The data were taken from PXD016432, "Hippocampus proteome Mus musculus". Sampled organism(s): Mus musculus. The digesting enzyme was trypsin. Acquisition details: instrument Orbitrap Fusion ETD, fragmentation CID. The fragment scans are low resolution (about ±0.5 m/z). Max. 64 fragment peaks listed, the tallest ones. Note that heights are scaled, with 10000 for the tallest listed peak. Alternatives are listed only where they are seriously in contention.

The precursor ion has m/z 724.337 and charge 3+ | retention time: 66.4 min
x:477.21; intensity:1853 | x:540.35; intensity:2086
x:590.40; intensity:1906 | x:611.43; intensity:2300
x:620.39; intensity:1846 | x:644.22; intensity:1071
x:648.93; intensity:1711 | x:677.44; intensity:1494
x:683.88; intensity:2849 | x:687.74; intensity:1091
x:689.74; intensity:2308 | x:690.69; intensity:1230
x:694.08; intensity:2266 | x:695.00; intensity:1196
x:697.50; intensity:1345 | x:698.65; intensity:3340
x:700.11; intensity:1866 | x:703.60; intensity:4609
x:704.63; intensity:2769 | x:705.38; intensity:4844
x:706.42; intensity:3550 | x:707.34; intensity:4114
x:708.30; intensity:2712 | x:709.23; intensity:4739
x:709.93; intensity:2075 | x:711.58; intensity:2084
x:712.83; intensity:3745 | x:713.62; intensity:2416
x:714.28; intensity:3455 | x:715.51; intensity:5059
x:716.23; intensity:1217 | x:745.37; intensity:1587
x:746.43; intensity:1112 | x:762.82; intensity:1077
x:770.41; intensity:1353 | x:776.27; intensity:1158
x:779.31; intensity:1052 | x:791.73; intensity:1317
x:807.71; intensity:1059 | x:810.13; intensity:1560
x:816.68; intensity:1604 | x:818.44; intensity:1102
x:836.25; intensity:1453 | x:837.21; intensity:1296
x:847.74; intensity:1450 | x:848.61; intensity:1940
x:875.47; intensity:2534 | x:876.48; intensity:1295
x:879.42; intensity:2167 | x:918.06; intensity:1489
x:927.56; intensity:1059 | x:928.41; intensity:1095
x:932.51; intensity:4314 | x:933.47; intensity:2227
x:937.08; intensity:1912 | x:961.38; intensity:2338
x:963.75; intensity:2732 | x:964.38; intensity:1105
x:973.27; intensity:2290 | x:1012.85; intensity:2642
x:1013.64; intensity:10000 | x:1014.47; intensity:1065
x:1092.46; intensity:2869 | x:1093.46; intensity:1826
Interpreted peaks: 477.21 -> y(4) | 590.40 -> y(5) +I | 705.38 -> y(6) +D | 818.44 -> y(7) +L | 875.47 -> y(8) +G | 932.51 -> y(9) +G | 540.35 -> y(10)++ +F | 714.28 -> y(13)++ +SEM | 745.37 -> b(6) | 961.38 -> b(8) +SE | 1092.46 -> b(9) +M | 620.39 -> b(10)++ +F | 648.93 -> b(11)++ +G | 677.44 -> b(12)++ +G | 876.48 -> y(8) isotope | 933.47 -> y(9) isotope | 1093.46 -> b(9) isotope
Peptide: LWVDAC(cam)SEMFGGLDIC(cam)AVK
Confidence in the match: 0.99
Theoretical neutral mass: 2169.9897 Da | Explained intensity: 27% | Bond coverage: 9 of 18 | Source protein: Synapsin-2 (Syn2, Q64332) | Residues whose order the peaks leave open: L1-C6, S7-E8, C16-K19